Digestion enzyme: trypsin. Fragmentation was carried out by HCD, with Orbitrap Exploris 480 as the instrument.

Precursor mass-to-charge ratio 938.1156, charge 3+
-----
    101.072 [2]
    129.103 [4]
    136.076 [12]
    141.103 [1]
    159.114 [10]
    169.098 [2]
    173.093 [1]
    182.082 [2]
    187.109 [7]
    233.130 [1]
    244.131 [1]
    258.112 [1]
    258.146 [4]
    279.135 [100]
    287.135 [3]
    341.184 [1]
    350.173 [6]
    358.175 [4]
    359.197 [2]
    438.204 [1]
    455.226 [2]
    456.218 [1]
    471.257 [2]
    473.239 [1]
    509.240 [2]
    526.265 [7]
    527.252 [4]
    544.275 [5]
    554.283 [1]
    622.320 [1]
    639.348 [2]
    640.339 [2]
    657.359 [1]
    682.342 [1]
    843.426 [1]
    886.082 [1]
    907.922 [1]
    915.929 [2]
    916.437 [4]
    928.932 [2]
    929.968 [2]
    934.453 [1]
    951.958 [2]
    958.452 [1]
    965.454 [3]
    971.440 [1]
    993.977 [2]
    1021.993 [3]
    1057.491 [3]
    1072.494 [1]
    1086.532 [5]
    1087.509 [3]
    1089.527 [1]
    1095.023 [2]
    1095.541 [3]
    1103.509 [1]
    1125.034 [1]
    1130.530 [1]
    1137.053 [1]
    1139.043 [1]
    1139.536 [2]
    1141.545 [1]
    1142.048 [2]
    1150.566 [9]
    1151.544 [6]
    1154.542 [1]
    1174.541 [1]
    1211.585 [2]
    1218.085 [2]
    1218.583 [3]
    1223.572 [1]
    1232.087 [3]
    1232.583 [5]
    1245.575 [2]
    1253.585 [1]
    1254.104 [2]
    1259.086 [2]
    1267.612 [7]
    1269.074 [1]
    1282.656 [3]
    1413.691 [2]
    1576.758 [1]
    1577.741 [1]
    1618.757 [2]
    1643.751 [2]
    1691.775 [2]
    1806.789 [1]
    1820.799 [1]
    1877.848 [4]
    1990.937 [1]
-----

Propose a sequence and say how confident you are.
SVATNALGEDYMKTHPDVLEQYAPY [99%]

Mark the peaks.
  279.135 y(2)
  136.076 Y immonium
  159.114 a(2)
  1150.566 b(21)^2
  187.109 b(2)
  526.265 b(6)-H2O
  1267.612 b(23)^2
  350.173 y(3)
  1086.532 b(20)^2
  1232.583 b(22)^2+i
  544.275 b(6)
  527.252 b(6)-NH3
  258.146 b(3)
  916.437 b(17)^2+i
  358.175 internal-ATNA
  965.454 b(18)^2
  1218.583 y(21)-H2O^2
  1232.087 b(22)^2
  1021.993 b(19)^2
  287.135 internal-ATN
  1618.757 b(15)
  169.098 b(2)-H2O
  1259.086 b(23)-NH3^2
  640.339 b(7)-NH3
  455.226 b(5)-H2O
  1142.048 b(21)-NH3^2
  639.348 b(7)-H2O
  182.082 y(1)
  915.929 b(17)^2
  101.072 Q immonium
  359.197 b(4)
  958.452 b(10)
  1223.572 b(22)-NH3^2
  657.359 b(7)
  173.093 internal-AT
  682.342 internal-PDVLEQ
  1103.509 b(11)-H2O
  843.426 b(9)
  1141.545 b(21)-H2O^2
  473.239 b(5)
  258.112 internal-EQ
  456.218 b(5)-NH3
  341.184 b(4)-H2O
  554.283 internal-PDVLE

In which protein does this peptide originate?
Adenylylsulfate reductase subunit A (SAMN02745219_03058, A0A1M6L506, Desulfofundulus thermosubterraneus), residues 267 to 291.

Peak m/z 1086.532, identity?
Assignment for m/z 1086.532: b(20)^2, i.e. the first 20 residues (SVATNALGEDYMKTHPDVLE), charge 2+.